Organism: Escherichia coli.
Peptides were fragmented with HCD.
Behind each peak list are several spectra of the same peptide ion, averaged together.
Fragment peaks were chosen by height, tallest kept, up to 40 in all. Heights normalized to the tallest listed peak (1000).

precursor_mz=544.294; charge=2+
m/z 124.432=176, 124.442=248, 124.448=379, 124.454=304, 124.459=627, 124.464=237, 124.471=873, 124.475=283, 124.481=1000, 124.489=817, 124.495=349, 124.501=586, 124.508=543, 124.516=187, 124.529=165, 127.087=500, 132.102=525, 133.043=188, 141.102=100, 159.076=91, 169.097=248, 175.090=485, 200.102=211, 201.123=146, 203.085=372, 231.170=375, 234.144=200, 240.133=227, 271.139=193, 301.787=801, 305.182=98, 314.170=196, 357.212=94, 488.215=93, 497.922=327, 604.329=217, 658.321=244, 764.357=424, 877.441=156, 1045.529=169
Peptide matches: {"AMLGDVAAQVL": "99%"}
Mods: none
Theoretical neutral mass: 1086.5743 Da
Order not shown by the fragments: A1-M2, L3-D5, V6-A7, A8-Q9
Annotated peaks:
132.102	y1
231.170	y2
203.085	b2
488.215	b5
658.321	b7
175.090	a2